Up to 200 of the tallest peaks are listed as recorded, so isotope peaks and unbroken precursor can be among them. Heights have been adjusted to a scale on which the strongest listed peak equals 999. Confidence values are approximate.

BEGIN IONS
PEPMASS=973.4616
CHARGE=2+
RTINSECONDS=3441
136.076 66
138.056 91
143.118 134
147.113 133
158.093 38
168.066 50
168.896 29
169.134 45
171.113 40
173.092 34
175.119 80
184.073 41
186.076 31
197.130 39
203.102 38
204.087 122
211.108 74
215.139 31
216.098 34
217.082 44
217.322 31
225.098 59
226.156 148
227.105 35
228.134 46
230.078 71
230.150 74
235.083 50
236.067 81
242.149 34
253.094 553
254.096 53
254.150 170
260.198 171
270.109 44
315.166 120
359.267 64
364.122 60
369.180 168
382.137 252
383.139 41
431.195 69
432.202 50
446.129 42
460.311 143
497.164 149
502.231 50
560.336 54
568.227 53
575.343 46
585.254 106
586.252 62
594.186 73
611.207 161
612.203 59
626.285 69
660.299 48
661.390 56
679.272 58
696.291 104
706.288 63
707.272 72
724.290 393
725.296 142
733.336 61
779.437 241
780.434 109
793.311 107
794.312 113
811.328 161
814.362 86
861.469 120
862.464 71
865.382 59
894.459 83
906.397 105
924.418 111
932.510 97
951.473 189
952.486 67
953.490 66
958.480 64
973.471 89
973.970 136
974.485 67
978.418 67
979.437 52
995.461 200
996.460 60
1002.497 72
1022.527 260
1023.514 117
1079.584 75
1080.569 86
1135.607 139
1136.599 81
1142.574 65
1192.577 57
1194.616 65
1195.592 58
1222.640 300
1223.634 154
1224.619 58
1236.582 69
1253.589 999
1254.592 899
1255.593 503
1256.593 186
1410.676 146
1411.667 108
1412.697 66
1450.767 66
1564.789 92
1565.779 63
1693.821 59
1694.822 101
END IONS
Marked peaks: y1 +K (147.113), y2 +I (260.198), y3 +V (359.267), y4 +T (460.311), y5 +D (575.343), y7 +GF (779.437), y8 +D (894.459), y9 +G (951.473), y10 +A (1022.527), y11 +L (1135.607), y12 +S (1222.640), y15 +DNL (1564.789), y16 +E (1693.821), b2 +DH (253.094), b3 +E (382.137), b4 +D (497.164), b5 +N (611.207), b6 +L (724.290), b7 +S (811.328), b8 +L (924.418), b9 +A (995.461), b2-H2O (235.083), b3-H2O (364.122), b5-NH3 (594.186), b6-H2O (706.288), b6-NH3 (707.272), b7-H2O (793.311), b7-NH3 (794.312), b8-H2O (906.397), b9-NH3 (978.418), a2 (225.098), precursor 2+ (973.471), int DT (217.082), int NL (228.134), int DN (230.078), int LAG (242.149), int NLS (315.166), b2 iso1 (254.096), b3 iso1 (383.139), b6 iso1 (725.296), y7 iso1 (780.434), precursor 2+ iso1 (973.970), b9 iso1 (996.460), y12 iso1 (1223.634), y16 iso1 (1694.822)
Proposed peptide: DHEDNLSLAGDGFDTVIK (0.99)
PTMs: none
Chemical formula: C83H128N22O32
Explained intensity: 45%
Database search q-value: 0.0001
Neutral mass: 1944.909 Da

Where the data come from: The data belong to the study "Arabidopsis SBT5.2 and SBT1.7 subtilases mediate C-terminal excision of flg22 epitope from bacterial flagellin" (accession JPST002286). Conditions of this sample: organism: Arabidopsis thaliana; strain: Columbia; material: submerged culture medium; genotype: wild type; medium: B5 liquid medium with 1% sucrose; extract: Lys-C/trypsin digest. Cleaved with trypsin. MS2 spectra: HCD, acquired on Q Exactive.